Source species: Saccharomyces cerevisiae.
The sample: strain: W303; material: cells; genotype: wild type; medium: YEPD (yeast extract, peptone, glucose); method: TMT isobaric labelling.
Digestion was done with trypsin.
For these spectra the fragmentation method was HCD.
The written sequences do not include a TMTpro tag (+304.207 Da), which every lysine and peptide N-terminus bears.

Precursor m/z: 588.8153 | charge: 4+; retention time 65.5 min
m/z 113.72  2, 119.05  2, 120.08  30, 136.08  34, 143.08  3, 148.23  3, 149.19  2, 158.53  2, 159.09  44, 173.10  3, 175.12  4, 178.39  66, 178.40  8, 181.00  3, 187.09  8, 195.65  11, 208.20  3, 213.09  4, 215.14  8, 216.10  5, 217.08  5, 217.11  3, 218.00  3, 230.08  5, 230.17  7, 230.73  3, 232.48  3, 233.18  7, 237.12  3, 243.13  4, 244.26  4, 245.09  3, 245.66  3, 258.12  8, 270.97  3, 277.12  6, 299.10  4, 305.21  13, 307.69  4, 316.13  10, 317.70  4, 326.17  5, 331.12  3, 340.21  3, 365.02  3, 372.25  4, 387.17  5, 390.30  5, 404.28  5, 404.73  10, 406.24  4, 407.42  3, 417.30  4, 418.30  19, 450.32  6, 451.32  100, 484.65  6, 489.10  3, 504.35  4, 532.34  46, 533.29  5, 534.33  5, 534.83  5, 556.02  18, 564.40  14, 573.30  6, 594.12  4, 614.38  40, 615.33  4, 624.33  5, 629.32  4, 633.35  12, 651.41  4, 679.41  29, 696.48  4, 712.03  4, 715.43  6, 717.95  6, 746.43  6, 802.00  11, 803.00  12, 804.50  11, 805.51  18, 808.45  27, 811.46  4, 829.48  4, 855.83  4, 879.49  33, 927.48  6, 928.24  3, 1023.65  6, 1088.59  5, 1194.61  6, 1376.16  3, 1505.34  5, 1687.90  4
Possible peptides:
1) INFEAWELTDNTYK, 99%
Formula: C96[13C]14H164N20[15N]4O32 | Calculated mass: 2351.2295 Da | Share of listed intensity explained: 56% | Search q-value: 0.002 | Taxon: Saccharomyces cerevisiae | Measured neutral mass: 2351.232 Da | Residues whose order the peaks leave open: W6-E7, L8-D10
Assigned peaks:
451.32 → y1
614.38 → y2
307.69 → y2^2+
715.43 → y3
829.48 → y4
418.30 → b1
532.34 → b2
679.41 → b3
808.45 → b4
879.49 → b5
1194.61 → b7
811.46 → y4-H2O
406.24 → y4-H2O^2+
927.48 → y5-NH3
390.30 → a1
504.35 → a2
651.41 → a3
215.14 → int LT
216.10 → int NT
217.08 → int TD
230.08 → int DN
243.13 → int EL
258.12 → int AW
277.12 → int FE
316.13 → int WE
331.12 → int TDN
387.17 → int EAW
120.08 → F immonium
136.08 → Y immonium
159.09 → W immonium
305.21 → intact tag